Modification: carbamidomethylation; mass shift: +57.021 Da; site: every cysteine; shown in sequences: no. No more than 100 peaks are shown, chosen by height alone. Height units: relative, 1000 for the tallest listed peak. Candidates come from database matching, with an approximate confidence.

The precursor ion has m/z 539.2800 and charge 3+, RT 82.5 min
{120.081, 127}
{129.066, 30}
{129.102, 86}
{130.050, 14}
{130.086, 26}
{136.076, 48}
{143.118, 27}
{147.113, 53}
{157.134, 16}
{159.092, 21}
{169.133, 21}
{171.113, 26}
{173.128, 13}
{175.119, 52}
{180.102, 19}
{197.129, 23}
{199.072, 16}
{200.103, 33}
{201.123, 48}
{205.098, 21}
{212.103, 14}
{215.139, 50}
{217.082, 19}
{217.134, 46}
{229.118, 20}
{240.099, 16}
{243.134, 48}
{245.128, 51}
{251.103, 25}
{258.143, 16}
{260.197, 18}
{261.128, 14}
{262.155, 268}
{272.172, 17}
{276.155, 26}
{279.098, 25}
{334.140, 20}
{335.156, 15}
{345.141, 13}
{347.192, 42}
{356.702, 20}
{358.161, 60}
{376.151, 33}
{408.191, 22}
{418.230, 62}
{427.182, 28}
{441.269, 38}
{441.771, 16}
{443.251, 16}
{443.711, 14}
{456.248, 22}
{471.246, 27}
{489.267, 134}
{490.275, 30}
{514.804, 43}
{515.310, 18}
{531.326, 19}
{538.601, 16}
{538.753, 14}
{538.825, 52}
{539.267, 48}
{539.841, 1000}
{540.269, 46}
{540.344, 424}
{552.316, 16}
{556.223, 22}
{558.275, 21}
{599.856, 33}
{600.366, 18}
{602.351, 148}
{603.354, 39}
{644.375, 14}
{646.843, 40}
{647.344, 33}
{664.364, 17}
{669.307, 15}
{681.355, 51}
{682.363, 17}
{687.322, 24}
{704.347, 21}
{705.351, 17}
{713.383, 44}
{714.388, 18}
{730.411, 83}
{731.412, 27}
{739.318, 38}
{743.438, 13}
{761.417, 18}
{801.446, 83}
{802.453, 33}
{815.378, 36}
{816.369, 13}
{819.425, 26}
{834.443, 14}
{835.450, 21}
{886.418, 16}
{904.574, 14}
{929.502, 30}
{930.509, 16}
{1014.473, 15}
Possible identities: {"IEDLSQ(+0.98)QAQLAAAEK": "95%"}
PTMs: deamidation on Q6; Elemental formula: C68H114N18O27; Precursor error: +5.0 ppm; Neutral mass: 1614.818 Da; Order not shown by the fragments: I1-E2
Matched peaks:
y1	147.113
y2	276.155
y3	347.192
y4	418.230
y5	489.267
y6	602.351
y7	730.411
y8	801.446
y9	929.502
b2	243.134
b3	358.161
b4	471.246
b5	558.275
b6	687.322
b7	815.378
b8	886.418
b9	1014.473
y1-H2O	129.102
y1-NH3	130.086
y2-H2O	258.143
y7-NH3	713.383
y7-H2O²⁺	356.702
y9-H2O²⁺	456.248
b6-H2O	669.307
a2	215.139
a4	443.251
int(SQ(+0.98)Q)	345.141
y5 M+1	490.275
y6 M+1	603.354
y7-NH3 M+1	714.388
y7 M+1	731.412
y8 M+1	802.453
y9 M+1	930.509

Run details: Organism(s): Homo sapiens. The sample: material: glioblastoma cell line cells. Note that fragmentation was by HCD.